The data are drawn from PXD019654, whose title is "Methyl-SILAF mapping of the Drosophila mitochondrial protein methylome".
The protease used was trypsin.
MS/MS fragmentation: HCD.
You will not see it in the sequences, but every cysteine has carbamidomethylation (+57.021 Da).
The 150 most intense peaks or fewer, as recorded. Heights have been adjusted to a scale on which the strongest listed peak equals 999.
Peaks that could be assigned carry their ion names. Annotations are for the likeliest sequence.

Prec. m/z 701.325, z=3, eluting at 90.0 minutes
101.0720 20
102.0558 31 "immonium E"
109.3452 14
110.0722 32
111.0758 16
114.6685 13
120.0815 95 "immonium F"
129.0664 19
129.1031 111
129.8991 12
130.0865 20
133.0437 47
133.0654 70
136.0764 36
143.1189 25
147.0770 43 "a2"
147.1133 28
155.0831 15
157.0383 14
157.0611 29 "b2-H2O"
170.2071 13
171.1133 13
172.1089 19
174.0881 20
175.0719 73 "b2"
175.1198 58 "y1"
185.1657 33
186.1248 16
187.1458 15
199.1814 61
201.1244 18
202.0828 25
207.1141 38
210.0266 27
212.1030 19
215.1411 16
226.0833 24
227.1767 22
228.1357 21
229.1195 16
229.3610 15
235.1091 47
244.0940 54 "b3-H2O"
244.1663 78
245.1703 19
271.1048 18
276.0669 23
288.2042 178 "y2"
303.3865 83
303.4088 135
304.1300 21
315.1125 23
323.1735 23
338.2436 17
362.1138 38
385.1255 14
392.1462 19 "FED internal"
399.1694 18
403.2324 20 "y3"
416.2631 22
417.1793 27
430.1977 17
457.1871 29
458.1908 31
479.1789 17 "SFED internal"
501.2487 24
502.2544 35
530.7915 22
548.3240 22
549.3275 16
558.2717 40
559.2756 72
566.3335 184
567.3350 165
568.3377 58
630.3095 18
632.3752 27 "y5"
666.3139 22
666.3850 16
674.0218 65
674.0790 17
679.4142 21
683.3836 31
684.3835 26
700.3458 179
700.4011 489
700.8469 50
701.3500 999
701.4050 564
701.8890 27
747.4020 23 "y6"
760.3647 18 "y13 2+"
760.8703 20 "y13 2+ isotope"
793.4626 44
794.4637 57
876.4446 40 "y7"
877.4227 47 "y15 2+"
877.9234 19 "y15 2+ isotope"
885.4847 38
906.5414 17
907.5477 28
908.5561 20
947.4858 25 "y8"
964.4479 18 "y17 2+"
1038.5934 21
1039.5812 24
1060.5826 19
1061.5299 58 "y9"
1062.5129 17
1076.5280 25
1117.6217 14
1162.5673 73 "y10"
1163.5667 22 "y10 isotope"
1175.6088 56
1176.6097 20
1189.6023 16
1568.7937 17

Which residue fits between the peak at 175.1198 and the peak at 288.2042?
Taking the difference yields 113.0844, in agreement with leucine or isoleucine (L/I), residue mass 113.0841.

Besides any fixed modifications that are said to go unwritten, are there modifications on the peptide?
No, none to report.

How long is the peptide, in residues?
Residues: 19.

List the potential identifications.
SSSSSFEDLTNAEDTKDIR
Match probability: 99%

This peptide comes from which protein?
peptidylprolyl isomerase (zda, Q7K3D4), residues 6 to 24.

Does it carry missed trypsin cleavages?
1; cleavage was missed after K16.